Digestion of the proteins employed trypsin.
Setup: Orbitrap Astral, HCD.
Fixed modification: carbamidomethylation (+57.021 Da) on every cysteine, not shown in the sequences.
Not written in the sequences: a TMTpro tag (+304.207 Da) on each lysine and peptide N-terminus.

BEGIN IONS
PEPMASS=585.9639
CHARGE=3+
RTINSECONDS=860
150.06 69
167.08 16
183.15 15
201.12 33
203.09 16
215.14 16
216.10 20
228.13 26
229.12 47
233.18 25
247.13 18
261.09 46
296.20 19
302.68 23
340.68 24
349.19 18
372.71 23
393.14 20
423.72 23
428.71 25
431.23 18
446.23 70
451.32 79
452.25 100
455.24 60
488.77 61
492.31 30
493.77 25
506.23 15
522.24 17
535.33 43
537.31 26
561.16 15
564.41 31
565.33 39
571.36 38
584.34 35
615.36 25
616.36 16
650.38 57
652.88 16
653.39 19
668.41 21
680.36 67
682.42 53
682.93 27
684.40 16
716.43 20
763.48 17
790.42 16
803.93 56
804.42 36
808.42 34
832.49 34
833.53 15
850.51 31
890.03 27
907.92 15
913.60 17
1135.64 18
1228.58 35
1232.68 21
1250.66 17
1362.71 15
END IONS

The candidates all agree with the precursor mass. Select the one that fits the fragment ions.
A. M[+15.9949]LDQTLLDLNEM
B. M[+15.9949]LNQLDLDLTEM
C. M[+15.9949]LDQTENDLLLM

A.

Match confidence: 99%
Labelled peaks: {"150.06": "y(1)", "393.14": "y(3)", "506.23": "y(4)", "452.25": "b(1)", "565.33": "b(2)", "680.36": "b(3)", "808.42": "b(4)", "1135.64": "b(7)", "1250.66": "b(8)", "261.09": "y(2)-H2O", "790.42": "b(4)-H2O"}